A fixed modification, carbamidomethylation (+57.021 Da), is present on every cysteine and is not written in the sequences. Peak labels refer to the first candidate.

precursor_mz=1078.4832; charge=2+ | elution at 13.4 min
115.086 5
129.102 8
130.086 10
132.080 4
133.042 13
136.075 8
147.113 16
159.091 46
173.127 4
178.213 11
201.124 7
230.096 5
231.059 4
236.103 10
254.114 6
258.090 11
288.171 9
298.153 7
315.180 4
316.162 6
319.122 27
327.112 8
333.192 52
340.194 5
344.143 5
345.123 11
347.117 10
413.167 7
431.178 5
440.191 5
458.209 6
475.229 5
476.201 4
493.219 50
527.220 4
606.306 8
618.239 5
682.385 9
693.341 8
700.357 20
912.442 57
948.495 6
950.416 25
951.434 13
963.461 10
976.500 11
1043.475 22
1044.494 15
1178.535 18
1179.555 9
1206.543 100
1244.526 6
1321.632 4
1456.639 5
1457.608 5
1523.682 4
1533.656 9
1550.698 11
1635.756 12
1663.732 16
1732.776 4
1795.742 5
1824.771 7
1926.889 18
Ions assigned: y1 +K = 147.113, y2 +W = 333.192, y3 +C = 493.219, y4 +L = 606.306, y5 +S = 693.341, y7 +PC = 950.416, y9 +MY = 1244.526, y15++ = 963.461, b2 +DD = 231.059, b3 +I = 344.143, b4 +S = 431.178, b6 +LR = 700.357, b8 +PD = 912.442, b9 +M = 1043.475, b10 +Y = 1206.543, b14 = 1663.732, y1-H2O = 129.102, y1-NH3 = 130.086, y2-H2O = 315.180, y2-NH3 = 316.162, y3-NH3 = 476.201, b4-H2O = 413.167, b13-NH3 = 1533.656, a14 = 1635.756, int IS-CO = 173.127, int IS = 201.124, int PC-CO = 230.096, int PC = 258.090, int CW-CO = 319.122, int PCS-H2O = 327.112, int PCS = 345.123, int CW = 347.117, int PCSL = 458.209, int PCSLC = 618.239, C(cam) immonium = 133.042, Y immonium = 136.075, W immonium = 159.091
Hits:
1. DDISLRPDMYPCSLCWK (confidence 99%)
PTMs: only the fixed ones
Theoretical neutral mass: 2154.9537 Da
Explained intensity: 74%
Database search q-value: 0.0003
Precursor neutral mass: 2154.952 Da

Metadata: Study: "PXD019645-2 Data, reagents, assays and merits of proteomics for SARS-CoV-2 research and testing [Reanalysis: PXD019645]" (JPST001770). The digesting enzyme was trypsin. The spectra were recorded on Orbitrap Fusion Lumos.